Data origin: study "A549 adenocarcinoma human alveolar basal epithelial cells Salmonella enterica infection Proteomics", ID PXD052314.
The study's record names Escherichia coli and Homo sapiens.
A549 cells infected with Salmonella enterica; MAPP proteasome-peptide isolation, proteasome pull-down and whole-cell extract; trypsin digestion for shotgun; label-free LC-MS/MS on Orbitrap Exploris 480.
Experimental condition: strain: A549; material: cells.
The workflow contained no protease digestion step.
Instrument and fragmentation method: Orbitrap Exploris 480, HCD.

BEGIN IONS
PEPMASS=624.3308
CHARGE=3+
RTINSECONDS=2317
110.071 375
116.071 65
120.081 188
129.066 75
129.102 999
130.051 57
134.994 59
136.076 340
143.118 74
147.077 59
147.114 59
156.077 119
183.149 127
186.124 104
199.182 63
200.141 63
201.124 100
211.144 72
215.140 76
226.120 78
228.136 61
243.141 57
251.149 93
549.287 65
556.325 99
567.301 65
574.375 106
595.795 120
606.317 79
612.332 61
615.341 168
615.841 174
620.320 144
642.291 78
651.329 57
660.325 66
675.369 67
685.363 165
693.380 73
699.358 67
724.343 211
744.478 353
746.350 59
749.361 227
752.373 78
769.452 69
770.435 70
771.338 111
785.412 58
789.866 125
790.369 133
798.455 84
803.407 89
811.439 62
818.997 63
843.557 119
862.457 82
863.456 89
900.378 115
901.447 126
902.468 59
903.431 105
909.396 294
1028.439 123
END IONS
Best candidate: HLYNNEEQVGLAIRSK (confidence 0.99)
Modifications: none
Molecular formula: C81H131N25O26
Monoisotopic mass: 1869.9697 Da
Intensity explained: 41%
Order not fixed by the main ion series: H1-L2, Y3-N5, G10-L11, A12-S15
Peak identities: 129.102 [y1-H2O+]; 110.071 [imm. H]; 744.478 [y7+]; 136.076 [imm. Y]; 615.841 [y11++ isotope]; 615.341 [y11++]; 1028.439 [b8+]; 843.557 [y8+]; 900.378 [b7+]; 771.338 [b6+]; 574.375 [y5+]; 251.149 [b2+]; 642.291 [b5+]; 147.114 [y1+]